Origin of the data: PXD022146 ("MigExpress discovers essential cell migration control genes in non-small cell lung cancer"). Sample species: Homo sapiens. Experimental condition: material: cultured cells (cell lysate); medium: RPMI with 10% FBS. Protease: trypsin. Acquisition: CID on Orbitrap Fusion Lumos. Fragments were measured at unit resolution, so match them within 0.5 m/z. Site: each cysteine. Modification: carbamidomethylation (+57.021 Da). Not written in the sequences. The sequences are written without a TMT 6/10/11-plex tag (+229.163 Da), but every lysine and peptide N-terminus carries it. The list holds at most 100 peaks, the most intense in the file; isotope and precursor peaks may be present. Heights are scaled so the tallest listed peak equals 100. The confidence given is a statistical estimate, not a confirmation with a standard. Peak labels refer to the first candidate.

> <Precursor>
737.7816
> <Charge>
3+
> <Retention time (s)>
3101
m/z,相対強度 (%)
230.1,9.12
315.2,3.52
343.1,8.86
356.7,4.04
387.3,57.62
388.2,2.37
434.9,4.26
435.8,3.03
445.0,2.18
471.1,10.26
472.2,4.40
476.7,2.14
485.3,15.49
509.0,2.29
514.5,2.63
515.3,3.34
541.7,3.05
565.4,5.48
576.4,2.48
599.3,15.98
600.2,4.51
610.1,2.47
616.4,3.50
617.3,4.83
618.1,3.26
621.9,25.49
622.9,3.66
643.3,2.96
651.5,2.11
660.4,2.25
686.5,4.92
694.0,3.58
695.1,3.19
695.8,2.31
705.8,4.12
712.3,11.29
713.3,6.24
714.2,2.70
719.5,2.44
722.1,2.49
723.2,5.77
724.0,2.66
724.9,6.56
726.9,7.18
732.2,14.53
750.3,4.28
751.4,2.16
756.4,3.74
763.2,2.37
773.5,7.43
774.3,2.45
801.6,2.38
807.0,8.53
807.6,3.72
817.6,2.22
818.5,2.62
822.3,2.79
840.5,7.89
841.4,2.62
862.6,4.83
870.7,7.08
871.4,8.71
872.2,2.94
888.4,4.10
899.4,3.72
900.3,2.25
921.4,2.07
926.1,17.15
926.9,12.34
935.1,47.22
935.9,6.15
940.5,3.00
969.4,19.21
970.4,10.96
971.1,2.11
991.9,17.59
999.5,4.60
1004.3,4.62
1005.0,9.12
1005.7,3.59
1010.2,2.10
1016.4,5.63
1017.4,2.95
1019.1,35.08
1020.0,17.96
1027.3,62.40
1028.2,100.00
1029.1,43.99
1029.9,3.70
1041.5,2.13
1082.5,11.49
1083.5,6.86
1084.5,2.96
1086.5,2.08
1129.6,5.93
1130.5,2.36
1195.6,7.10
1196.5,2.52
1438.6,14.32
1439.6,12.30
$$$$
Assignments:
- 660.4: y3
- 773.5: y4
- 387.3: y4++
- 888.4: y5
- 1016.4: y6
- 1129.6: y7
- 565.4: y7++
- 621.9: y8++
- 750.3: y10++
- 807.0: y11++
- 935.1: y13++
- 343.1: b1
- 471.1: b2
- 599.3: b3
- 712.3: b4
- 969.4: b6
- 485.3: b6++
- 1082.5: b7
- 541.7: b7++
- 1195.6: b8
- 1438.6: b10
- 1019.1: b13++
- 643.3: y3-NH3
- 756.4: y4-NH3
- 926.1: y13-H2O++
- 315.2: a1
- 871.4: y5-NH3 or y12++
- 472.2: b2 iso1
- 600.2: b3 iso1
- 713.3: b4 iso1
- 774.3: y4 iso1
- 970.4: b6 iso1
- 1017.4: y6 iso1
- 1083.5: b7 iso1
- 1130.5: y7 iso1
- 1196.5: b8 iso1
- 1439.6: b10 iso1
Top hit: IQQLQEILQDLQKR [high, 99%]
Modifications: only the fixed ones
Molecular formula: C92[13C]8H173N25[15N]2O28
Error: +3.5 ppm
Matched intensity: 47%
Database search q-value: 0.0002
Source protein: Ankycorbin (RAI14, Q9P0K7)
Protein's organism: Homo sapiens
Neutral mass: 2210.323 Da
Order not shown by the fragments: Q5-E6, Q12-K13